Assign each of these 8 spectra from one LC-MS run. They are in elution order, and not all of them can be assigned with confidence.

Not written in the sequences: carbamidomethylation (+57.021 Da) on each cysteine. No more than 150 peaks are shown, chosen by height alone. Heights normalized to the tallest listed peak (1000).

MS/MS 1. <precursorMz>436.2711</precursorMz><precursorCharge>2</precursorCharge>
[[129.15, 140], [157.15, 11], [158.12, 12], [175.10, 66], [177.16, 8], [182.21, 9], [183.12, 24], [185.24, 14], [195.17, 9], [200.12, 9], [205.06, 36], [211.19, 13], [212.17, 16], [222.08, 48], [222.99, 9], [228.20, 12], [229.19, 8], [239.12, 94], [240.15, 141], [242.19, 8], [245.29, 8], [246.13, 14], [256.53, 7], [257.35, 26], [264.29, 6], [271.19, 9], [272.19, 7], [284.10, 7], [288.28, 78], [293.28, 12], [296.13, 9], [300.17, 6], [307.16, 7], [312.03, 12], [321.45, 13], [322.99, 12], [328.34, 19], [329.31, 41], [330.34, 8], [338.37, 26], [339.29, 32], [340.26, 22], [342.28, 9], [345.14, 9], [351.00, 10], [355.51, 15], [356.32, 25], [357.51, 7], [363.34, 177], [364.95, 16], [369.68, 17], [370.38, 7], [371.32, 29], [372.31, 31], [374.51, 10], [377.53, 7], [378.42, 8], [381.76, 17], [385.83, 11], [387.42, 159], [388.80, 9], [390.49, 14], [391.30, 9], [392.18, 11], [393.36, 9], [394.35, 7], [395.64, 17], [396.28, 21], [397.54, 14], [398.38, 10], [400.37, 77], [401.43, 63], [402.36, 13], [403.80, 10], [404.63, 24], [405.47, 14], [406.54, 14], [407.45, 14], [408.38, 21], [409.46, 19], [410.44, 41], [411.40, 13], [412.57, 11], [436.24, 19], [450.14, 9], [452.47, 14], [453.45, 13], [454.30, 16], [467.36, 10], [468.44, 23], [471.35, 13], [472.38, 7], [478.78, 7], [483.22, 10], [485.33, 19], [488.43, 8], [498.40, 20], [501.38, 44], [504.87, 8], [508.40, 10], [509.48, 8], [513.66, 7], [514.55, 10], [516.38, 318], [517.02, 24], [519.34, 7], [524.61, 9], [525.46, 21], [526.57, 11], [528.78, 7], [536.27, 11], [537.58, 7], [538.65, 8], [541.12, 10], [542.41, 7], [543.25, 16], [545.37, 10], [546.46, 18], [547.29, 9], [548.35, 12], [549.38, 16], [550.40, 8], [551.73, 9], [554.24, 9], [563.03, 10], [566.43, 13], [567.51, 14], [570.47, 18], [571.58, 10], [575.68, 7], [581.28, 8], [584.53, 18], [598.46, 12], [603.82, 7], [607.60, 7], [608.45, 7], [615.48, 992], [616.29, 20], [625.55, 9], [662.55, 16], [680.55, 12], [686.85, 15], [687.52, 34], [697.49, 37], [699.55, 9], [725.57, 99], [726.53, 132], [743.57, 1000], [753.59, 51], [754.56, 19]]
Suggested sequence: KQVEVLR (95%)
Mods: none
Theoretical neutral mass: 870.5287 Da
Error: -1.2 ppm
Fragment matches: 743.57: y6, 615.48: y5, 516.38: y4, 363.34: y6-H2O^2, 387.42: y3, 240.15: b2-NH3, 726.53: y6-NH3, 725.57: y6-H2O, 239.12: b2-H2O, 288.28: y2, 175.10: y1, 697.49: b6, 339.29: b3-NH3, 372.31: y6^2, 257.35: b2, 338.37: b3-H2O, 356.32: b3, 498.40: y4-H2O, 616.29: y5 isotope, 357.51: b3 isotope

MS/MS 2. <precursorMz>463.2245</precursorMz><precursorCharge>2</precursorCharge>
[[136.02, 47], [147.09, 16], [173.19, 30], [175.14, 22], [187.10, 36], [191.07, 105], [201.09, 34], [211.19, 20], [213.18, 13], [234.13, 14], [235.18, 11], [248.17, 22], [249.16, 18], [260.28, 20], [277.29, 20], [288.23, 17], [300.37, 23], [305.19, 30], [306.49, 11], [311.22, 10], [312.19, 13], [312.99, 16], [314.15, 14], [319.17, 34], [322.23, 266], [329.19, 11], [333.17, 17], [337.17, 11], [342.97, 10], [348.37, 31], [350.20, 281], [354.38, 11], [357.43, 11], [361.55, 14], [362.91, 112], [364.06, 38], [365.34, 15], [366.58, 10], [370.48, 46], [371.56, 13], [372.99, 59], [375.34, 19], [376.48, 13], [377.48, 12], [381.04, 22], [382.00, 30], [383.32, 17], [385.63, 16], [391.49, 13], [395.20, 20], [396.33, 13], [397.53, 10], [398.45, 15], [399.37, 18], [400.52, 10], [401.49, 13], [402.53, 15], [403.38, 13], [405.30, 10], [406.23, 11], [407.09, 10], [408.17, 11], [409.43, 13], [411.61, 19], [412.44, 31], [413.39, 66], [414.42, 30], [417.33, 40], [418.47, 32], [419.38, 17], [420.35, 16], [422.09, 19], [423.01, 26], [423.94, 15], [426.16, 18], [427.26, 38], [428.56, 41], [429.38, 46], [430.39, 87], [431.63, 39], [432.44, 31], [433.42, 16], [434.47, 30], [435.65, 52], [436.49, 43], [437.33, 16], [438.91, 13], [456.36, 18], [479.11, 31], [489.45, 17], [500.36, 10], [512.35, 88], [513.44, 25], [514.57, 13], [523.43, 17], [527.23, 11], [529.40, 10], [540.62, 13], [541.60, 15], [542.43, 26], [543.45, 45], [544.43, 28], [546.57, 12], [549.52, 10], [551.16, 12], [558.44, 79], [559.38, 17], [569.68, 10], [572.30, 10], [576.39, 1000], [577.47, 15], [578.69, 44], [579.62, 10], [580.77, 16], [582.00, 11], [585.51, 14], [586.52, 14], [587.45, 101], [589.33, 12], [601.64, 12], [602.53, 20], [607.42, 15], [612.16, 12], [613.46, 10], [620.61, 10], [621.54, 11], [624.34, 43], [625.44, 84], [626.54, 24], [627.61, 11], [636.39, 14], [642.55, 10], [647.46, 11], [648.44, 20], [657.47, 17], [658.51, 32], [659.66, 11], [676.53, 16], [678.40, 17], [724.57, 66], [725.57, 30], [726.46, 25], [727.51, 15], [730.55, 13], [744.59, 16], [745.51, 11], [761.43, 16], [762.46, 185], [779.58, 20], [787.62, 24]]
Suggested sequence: YWEQATK (75%)
Fragment matches: 576.39: y5, 350.20: b2, 322.23: a2, 762.46: y6, 430.39: y4-NH3, 558.44: y5-H2O, 429.38: y4-H2O, 319.17: y3, 479.11: b3, 248.17: y2, 559.38: y5-H2O isotope, 577.47: y5 isotope

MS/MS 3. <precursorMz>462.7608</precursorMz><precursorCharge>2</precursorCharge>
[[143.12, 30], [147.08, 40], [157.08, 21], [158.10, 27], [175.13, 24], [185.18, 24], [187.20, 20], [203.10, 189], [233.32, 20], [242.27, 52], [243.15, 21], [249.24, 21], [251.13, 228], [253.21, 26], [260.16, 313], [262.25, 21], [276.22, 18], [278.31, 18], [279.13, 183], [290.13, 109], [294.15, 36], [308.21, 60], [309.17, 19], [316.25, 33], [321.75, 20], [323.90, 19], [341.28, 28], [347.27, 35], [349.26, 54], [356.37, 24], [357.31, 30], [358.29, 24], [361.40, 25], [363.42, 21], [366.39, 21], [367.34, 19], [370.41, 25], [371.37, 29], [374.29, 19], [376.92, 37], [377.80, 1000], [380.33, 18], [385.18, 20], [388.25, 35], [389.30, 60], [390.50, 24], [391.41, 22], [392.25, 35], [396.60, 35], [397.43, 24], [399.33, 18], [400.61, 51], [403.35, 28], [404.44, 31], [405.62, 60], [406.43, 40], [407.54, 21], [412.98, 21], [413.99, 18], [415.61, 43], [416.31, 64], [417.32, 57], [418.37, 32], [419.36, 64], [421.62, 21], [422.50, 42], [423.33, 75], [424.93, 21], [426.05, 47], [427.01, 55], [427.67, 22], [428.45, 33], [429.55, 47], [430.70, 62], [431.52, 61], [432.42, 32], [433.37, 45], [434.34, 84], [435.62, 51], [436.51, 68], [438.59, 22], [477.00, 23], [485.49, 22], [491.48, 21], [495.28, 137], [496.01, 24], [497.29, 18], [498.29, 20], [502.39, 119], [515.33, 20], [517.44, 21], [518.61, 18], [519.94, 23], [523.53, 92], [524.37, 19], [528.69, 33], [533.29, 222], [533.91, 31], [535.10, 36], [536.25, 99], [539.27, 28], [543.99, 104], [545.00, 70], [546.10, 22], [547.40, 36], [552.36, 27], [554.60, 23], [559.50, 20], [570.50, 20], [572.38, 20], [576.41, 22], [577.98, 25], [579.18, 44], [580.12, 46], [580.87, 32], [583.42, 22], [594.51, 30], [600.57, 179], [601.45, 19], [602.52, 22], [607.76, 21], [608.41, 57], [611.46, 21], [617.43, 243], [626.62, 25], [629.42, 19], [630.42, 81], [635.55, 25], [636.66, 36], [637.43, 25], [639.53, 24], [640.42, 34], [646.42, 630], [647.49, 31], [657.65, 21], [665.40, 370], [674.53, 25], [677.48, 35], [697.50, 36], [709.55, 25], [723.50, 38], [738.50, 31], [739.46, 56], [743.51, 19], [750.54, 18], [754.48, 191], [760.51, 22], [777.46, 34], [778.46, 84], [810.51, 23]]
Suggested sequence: GIHDLELK (98%)
Mods: none
Theoretical neutral mass: 923.5076 Da
Error: -0.6 ppm
Fragment matches: 377.80: y6^2, 665.40: b6, 260.16: y2, 617.43: y5, 754.48: y6, 502.39: y4, 290.13: b3-H2O, 536.25: b5, 434.34: y7^2, 778.46: b7, 423.33: b4, 308.21: b3, 389.30: y3, 147.08: y1

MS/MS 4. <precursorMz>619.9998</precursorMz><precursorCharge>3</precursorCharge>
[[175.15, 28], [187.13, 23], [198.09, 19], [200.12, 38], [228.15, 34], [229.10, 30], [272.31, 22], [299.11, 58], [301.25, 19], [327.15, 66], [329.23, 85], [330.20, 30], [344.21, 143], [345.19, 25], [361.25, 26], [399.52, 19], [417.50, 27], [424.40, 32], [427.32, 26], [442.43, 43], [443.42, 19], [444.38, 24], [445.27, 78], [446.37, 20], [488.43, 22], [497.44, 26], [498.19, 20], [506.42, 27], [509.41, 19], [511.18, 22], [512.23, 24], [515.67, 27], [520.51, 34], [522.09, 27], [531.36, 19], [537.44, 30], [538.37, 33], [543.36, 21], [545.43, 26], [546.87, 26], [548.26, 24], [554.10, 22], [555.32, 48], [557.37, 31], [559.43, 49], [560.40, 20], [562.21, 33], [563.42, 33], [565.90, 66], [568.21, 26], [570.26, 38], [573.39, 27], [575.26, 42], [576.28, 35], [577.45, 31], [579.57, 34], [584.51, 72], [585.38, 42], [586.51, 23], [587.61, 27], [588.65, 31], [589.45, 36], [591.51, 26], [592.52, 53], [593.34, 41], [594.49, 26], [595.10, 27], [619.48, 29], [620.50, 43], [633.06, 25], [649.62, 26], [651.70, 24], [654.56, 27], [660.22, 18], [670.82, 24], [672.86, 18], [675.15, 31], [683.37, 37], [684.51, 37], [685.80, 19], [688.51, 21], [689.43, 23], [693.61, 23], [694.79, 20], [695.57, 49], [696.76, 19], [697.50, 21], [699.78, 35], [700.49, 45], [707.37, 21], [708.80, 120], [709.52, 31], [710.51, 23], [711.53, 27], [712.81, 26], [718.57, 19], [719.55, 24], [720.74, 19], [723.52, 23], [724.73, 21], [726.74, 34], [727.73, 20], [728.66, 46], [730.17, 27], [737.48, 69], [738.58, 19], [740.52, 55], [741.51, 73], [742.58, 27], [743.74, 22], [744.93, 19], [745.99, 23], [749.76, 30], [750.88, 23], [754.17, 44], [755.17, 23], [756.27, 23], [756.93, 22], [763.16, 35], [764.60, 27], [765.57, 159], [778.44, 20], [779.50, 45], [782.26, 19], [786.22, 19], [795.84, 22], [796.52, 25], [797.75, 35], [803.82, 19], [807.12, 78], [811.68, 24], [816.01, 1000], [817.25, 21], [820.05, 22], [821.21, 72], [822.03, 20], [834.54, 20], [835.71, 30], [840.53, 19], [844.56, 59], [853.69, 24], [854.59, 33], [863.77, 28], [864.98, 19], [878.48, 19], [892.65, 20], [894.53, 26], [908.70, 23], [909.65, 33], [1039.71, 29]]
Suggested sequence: unidentified

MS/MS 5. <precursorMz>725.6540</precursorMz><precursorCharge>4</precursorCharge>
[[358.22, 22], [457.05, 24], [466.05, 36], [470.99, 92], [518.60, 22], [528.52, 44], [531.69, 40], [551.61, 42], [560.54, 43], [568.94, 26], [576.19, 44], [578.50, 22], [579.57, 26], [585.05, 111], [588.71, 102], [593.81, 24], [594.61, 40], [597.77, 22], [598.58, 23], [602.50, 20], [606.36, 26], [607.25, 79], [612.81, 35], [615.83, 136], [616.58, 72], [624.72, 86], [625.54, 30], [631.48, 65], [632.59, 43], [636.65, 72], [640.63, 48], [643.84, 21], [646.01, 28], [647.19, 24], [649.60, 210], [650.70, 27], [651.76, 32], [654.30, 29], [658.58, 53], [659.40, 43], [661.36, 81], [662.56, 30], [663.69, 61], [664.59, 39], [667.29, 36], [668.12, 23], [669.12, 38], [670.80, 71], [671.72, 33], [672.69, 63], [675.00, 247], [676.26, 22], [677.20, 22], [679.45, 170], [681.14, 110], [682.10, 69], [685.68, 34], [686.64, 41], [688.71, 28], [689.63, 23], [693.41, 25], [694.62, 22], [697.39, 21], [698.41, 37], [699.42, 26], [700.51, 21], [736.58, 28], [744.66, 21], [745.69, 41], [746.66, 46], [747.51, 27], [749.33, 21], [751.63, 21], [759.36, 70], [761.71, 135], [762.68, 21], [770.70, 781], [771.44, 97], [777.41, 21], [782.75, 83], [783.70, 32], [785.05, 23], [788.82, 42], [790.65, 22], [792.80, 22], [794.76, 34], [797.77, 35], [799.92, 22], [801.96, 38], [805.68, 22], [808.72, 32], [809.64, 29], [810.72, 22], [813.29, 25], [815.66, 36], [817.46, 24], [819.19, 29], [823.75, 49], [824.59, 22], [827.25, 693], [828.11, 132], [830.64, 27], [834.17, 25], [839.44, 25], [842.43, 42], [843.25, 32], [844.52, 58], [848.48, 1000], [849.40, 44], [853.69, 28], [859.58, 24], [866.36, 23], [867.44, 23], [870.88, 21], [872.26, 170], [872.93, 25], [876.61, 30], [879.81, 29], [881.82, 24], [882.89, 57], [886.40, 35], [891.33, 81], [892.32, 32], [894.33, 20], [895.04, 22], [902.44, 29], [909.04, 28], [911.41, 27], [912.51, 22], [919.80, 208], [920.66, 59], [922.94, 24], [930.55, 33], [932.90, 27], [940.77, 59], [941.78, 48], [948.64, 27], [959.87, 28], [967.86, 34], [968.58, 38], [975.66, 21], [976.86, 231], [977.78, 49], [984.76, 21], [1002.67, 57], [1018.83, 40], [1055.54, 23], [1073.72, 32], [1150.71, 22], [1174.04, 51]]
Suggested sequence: APHVLLDTTNGQIEIELDPVKAPISTK (85%)
Mods: none
Theoretical neutral mass: 2898.5702 Da
Error: +5.7 ppm
Fragment matches: 770.70: y14^2, 827.25: y15^2, 976.86: y18^2, 649.60: y12^2, 919.80: y17^2, 585.05: y11^2, 681.14: b13^2, 470.99: y9^2 or y13^3, 624.72: b12^2, 891.33: y16^2, 631.48: b6

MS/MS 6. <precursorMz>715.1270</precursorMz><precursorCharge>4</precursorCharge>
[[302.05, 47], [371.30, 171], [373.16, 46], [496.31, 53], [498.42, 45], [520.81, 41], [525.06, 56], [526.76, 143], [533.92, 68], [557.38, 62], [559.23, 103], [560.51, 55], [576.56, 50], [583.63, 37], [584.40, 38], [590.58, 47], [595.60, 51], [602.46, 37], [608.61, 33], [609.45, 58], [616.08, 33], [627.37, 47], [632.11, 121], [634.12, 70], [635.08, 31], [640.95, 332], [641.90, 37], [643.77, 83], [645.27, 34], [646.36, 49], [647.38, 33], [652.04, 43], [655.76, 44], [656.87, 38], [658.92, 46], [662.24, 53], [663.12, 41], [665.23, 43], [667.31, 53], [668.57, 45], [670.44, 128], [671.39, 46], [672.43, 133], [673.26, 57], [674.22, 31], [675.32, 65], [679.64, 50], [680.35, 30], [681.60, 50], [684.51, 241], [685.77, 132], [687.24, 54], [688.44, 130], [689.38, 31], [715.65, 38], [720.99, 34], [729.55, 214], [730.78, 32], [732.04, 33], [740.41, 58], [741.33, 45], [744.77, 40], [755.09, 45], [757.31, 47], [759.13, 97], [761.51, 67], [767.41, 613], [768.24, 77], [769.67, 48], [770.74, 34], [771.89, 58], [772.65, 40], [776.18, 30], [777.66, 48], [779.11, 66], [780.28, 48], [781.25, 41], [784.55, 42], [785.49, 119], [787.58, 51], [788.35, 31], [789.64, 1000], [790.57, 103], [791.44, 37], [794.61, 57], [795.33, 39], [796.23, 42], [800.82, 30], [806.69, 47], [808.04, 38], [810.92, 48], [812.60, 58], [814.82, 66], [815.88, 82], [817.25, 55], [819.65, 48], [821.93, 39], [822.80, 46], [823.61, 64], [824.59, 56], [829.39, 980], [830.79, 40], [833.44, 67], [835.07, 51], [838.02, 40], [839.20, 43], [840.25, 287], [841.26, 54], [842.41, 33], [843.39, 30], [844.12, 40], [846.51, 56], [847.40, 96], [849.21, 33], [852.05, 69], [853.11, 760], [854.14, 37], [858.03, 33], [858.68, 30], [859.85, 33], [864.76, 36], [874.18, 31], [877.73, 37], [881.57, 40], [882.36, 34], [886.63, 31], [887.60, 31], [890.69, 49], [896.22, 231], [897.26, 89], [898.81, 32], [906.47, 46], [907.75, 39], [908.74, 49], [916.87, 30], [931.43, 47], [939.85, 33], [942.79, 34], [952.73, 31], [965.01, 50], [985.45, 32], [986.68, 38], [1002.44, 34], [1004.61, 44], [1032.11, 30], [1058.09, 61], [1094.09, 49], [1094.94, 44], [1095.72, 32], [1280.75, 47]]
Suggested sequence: unknown

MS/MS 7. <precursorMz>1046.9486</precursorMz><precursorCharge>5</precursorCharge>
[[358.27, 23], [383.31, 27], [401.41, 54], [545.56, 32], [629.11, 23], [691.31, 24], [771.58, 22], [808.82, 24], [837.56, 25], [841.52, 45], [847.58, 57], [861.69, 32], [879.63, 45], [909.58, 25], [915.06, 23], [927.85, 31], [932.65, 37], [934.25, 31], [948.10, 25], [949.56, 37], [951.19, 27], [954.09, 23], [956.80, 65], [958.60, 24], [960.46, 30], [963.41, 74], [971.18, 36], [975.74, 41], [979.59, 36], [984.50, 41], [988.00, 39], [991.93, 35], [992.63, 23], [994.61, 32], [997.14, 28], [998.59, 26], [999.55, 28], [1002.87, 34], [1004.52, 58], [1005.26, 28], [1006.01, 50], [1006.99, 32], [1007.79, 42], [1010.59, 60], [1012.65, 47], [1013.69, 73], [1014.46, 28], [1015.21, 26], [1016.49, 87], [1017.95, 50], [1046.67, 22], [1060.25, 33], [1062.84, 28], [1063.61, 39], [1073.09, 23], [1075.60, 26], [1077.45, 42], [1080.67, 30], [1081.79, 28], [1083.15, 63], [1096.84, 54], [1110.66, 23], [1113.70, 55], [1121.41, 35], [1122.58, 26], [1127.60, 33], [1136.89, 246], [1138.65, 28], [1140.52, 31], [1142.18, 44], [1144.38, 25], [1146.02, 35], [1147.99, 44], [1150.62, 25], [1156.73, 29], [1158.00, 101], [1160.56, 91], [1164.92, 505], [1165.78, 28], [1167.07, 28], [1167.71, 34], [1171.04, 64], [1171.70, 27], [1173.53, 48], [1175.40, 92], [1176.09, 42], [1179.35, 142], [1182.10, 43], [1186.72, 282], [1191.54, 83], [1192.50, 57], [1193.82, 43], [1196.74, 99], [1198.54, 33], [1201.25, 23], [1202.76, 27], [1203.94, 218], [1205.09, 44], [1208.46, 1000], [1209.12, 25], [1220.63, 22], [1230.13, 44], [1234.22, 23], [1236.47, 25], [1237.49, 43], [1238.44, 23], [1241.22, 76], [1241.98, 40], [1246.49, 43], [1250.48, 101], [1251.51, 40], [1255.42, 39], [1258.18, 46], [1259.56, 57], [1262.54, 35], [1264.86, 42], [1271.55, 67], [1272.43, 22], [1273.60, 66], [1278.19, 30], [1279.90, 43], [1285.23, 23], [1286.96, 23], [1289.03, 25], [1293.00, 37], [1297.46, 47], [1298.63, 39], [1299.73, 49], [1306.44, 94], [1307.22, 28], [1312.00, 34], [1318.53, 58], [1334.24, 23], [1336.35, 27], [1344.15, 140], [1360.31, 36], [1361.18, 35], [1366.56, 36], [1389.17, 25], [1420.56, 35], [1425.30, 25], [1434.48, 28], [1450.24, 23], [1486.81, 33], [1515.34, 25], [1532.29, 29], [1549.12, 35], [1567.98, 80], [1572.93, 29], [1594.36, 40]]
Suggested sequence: none found

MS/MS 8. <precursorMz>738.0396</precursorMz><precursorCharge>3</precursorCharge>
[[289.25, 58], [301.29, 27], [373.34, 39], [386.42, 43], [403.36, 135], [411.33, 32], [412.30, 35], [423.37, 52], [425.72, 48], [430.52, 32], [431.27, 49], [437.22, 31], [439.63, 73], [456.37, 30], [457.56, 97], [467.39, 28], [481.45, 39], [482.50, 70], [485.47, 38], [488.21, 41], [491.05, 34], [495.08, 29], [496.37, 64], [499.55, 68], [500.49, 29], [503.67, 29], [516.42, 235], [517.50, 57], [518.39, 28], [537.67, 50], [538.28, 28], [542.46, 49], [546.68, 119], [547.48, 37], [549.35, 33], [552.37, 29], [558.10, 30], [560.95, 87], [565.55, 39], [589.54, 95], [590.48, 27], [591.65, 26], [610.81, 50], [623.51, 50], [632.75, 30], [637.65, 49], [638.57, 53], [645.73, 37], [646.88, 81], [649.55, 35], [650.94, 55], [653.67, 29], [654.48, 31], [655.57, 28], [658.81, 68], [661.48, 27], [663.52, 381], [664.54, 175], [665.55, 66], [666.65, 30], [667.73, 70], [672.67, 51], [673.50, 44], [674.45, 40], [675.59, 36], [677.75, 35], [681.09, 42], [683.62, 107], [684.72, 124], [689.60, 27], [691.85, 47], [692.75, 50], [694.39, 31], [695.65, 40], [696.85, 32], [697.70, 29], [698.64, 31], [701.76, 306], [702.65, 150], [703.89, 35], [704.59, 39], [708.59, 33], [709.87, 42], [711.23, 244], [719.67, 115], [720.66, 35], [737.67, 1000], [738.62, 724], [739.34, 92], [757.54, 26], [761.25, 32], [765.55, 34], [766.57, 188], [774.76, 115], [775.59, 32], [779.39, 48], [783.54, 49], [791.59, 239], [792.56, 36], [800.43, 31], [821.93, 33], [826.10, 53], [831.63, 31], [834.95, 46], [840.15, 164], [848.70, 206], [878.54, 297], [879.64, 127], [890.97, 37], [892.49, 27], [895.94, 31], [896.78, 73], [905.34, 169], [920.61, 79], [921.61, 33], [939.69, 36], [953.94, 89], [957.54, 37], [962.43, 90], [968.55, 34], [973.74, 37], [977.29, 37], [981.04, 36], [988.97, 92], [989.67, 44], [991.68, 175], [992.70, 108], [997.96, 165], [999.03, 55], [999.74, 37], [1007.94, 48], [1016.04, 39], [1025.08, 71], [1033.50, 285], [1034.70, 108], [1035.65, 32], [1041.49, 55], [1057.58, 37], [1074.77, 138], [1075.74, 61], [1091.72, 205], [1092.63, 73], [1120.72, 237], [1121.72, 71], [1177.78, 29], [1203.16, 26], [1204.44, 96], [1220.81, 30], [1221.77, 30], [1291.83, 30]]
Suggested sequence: unidentified

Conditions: The peptides come from proteins digested with trypsin. The fragment scans are low resolution (about ±0.5 m/z).